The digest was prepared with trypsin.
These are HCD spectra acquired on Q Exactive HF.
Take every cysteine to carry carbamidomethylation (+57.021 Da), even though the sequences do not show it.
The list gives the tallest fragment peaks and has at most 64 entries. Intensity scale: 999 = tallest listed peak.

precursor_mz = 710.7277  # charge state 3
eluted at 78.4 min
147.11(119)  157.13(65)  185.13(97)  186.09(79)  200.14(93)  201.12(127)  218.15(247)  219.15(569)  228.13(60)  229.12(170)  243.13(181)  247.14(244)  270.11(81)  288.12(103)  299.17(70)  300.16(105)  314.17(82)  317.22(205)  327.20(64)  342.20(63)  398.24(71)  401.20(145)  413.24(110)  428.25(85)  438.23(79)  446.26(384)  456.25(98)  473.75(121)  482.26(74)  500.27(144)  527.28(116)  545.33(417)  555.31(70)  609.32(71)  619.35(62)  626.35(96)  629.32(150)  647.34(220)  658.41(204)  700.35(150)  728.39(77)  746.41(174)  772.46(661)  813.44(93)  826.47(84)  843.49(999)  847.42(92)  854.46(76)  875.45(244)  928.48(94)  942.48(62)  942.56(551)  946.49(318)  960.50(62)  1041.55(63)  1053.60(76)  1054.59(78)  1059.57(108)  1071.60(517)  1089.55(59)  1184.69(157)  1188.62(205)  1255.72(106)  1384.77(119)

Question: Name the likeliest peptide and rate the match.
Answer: VFN[Deamidated]TALVEALEVANLVEVAK
Estimated probability: 0.95

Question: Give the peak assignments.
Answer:
- 147.11: y1
- 157.13: internal AL-CO
- 185.13: internal AL
- 186.09: internal AN
- 200.14: y2-H2O
- 201.12: y2-NH3
- 218.15: y2
- 219.15: a2
- 228.13: internal NL
- 229.12: internal VE
- 243.13: internal LE
- 247.14: b2
- 270.11: internal N[Deamidated]TA-H2O
- 288.12: internal N[Deamidated]TA
- 299.17: internal ANL
- 300.16: internal VEA
- 314.17: internal EAL
- 317.22: y3
- 327.20: internal NLV
- 342.20: internal LVE
- 398.24: internal VANL
- 401.20: internal N[Deamidated]TAL
- 413.24: internal ALVE
- 428.25: y4-H2O
- 446.26: y4
- 456.25: internal NLVE
- 545.33: y5
- 619.35: a6
- 647.34: b6
- 658.41: y6
- 728.39: b7-H2O
- 746.41: b7
- 772.46: y7
- 826.47: y8-NH3
- 843.49: y8
- 875.45: b8
- 928.48: b9-H2O
- 942.56: y9
- 946.49: b9
- 1041.55: b10-H2O
- 1053.60: y10-H2O
- 1054.59: y10-NH3
- 1059.57: b10
- 1071.60: y10
- 1184.69: y11
- 1188.62: b11
- 1255.72: y12
- 1384.77: y13

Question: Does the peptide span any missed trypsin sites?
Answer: None were missed.

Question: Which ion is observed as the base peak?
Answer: The peak at m/z 843.49 is y8: the last 8 residues (ANLVEVAK), charge 1+.

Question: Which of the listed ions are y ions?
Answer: y1, y2, y3, y4, y5, y6, y7, y8, y9, y10, y11, y12 and y13.

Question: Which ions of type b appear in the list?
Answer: b2, b6, b7, b8, b9, b10 and b11.